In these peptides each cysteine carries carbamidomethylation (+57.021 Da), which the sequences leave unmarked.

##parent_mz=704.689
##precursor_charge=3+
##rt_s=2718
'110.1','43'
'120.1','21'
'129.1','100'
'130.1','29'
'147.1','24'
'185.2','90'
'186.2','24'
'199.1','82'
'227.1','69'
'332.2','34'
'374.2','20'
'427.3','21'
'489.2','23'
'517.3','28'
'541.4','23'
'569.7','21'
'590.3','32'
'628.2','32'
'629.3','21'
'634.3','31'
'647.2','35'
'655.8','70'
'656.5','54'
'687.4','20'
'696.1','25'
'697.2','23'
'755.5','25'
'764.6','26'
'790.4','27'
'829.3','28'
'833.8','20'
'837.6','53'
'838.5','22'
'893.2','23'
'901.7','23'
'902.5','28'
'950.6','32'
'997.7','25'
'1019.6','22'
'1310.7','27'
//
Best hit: VIPEFDTPGHTQSWGKGQK - 99%
Chemical formula: C95H142N26O29
Theoretical neutral mass: 2111.0436 Da
Explained intensity: 47%
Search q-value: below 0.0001
Species: Mus musculus
Order taken from the database: V1-I2, P3-E4, F5-T7, P8-H10, T11-Q12, S13-W14, G15-K16, G17-Q18
Labelled peaks:
Imm-H	110.1
Imm-F	120.1
y1-H2O	129.1
y1	147.1
a2	185.2
y3	332.2
y5	517.3
y10-H2O++	569.7
y17+++	634.3
y12++	655.8
y7	790.4
y15++	837.6
y16-H2O++	893.2
y17++	950.6
y9	1019.6
y12	1310.7

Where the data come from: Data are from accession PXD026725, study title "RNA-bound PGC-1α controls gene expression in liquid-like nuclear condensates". Sample organism: Mus musculus. The study asks how the C-terminal domain of the transcriptional coactivator PGC-1α binds RNA and assembles protein complexes in muscle cells. Recombinant His-tagged PGC-1α CTD was used to pull down interacting proteins from C2C12 myotube nuclear extracts, with or without RNase treatment, against no-bait controls; TMT proteomics was also performed. The peptides result from digestion with trypsin. Fragments were measured at unit resolution, so match them within 0.5 m/z.